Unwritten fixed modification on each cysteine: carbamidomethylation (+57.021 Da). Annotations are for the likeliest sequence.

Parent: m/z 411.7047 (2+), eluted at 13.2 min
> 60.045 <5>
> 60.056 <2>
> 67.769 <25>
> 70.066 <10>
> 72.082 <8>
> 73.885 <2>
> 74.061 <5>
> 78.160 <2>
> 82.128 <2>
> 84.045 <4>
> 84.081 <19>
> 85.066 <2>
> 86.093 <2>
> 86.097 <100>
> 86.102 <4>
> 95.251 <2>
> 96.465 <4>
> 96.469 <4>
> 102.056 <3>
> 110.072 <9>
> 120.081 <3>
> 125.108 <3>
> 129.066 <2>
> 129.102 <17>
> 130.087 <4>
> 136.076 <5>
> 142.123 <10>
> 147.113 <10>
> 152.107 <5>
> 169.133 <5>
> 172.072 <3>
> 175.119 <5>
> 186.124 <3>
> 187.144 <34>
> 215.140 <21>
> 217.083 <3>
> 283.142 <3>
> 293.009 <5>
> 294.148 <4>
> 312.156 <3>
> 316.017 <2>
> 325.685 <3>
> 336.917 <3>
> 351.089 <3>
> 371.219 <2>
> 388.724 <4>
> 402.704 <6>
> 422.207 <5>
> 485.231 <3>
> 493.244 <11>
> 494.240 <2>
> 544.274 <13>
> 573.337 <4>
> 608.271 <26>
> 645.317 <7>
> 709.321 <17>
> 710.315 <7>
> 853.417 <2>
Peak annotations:
* 74.061 = Imm-T
* 84.081 = Imm-K-NH3
* 86.097 = Imm-L/I
* 129.066 = int. AG
* 129.102 = y(1)-H2O
* 130.087 = y(1)-NH3
* 147.113 = y(1)
* 187.144 = a(2)
* 215.140 = b(2)
* 217.083 = int. TD
* 294.148 = y(2)
* 312.156 = b(3)-H2O
* 402.704 = p-H2O++
* 422.207 = y(4)
* 493.244 = y(5)
* 544.274 = y(6)-CH4SO
* 608.271 = y(6)
* 645.317 = y(7)-CH4SO
* 709.321 = y(7)
Rank 1: LTDAGAM[Oxidation]K - 0.99
Chemical formula: C33H59N9O13S | Mass error: -0.6 ppm | Share of listed intensity explained: 64% | Cleavages seen: 6 of 7 | Neutral mass: 821.395 Da | Residues whose order the peaks leave open: G5-A6

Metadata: Species listed for the study: Caenorhabditis briggsae and Pristionchus pacificus. Recorded for this sample: material: whole animals (gravid adults); genotype: wild type; treatment: IgG control (rabbit IgG); time: adult; extract: immunoprecipitation. Digested with trypsin. Acquired on Q Exactive Plus with HCD.